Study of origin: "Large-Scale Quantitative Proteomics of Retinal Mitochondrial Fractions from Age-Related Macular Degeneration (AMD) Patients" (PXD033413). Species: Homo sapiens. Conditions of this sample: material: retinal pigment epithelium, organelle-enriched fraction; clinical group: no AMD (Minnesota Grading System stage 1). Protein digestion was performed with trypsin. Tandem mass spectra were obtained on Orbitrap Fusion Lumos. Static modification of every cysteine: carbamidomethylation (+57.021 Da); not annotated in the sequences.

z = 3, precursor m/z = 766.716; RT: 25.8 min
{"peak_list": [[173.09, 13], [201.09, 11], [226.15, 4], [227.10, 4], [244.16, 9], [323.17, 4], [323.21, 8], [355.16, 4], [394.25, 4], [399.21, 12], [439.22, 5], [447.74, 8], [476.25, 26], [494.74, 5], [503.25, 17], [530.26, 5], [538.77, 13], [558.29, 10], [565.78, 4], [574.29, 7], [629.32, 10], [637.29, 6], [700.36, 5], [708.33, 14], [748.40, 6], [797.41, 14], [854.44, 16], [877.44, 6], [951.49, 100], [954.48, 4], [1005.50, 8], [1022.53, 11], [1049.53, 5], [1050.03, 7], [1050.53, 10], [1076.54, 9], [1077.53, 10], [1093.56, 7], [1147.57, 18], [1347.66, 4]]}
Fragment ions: 173.09 [a(2)]; 201.09 [b(2)]; 226.15 [y(2)-18]; 227.10 [EP internal]; 244.16 [y(2)]; 323.17 [APGP internal]; 323.21 [PPK internal]; 355.16 [PEQ internal]; 394.25 [PPKA internal]; 399.21 [y(9)(2+)]; 476.25 [y(11)(2+)]; 503.25 [y(12)-17(2+)]; 530.26 [b(10)-18(2+)]; 538.77 [y(13)-17(2+)]; 558.29 [y(6)]; 629.32 [y(7)]; 700.36 [y(8)]; 797.41 [y(9)]; 854.44 [y(10)]; 951.49 [y(11)]; 1005.50 [y(12)-17]; 1022.53 [y(12)]; 1049.53 [y(22)(2+)]; 1050.03 [y(22)(2+) iso1]; 1050.53 [y(22)(2+) iso2]; 1093.56 [y(13)]; 1347.66 [b(13)]
Suggested sequence: AEPPKAPEQEQAAPGPAAGGEAPK [high, 98%]
Modifications: none
Molecular formula: C99H156N28O35
Theoretical neutral mass: 2297.1288 Da
Intensity explained: 77%
Bond coverage: 10 of 23
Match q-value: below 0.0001
Source protein: Brain acid soluble protein 1 (BASP1, P80723)
Residues: 98-121
Protein's organism: Homo sapiens
Order not shown by the fragments: A1-E2, P3-Q11, G19-A22, P23-K24